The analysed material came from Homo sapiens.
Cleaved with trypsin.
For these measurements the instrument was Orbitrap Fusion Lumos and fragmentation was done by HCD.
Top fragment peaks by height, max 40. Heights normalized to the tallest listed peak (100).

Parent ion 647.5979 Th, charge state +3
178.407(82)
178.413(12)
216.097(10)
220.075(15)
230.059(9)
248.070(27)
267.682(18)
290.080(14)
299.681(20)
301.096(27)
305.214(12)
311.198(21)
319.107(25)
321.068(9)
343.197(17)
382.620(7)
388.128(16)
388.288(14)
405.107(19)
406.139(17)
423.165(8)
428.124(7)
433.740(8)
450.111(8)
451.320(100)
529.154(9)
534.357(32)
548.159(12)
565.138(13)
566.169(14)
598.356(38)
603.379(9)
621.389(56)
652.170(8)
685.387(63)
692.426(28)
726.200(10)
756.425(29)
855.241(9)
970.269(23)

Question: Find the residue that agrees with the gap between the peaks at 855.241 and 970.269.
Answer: Here the gap is 115.028, a match for aspartate (D) with its residue mass of 115.027.

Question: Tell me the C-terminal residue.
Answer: The residue is lysine (K).

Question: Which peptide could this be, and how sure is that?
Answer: C(cam)SASC(cam)C(cam)EDSQASM(ox)K(tmtpro)
Conf.: confident, 99%

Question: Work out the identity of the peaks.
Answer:
216.097 → int. SQ
220.075 → a(2)
230.059 → b(2)-H2O
248.070 → b(2)
267.682 → y(2)-CH4SO++
290.080 → int. C(cam)E
299.681 → y(2)++
301.096 → b(3)-H2O
305.214 → whole tag
311.198 → y(3)-CH4SO++
319.107 → b(3)
321.068 → int. C(cam)C(cam)
343.197 → y(3)++
388.128 → b(4)-H2O
405.107 → int. C(cam)ED
406.139 → b(4)
433.740 → y(5)-H2O++
450.111 → int. C(cam)C(cam)E
451.320 → y(1)
534.357 → y(2)-CH4SO
548.159 → b(5)-H2O
565.138 → int. C(cam)C(cam)ED
566.169 → b(5)
598.356 → y(2)
621.389 → y(3)-CH4SO
685.387 → y(3)
692.426 → y(4)-CH4SO
726.200 → b(6)
756.425 → y(4)
855.241 → b(7)
970.269 → b(8)

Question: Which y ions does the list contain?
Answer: y1, y2, y3 and y4.

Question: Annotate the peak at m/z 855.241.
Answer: For m/z 855.241, the assignment is b(7): the first 7 residues (CSASCCE), charge 1+.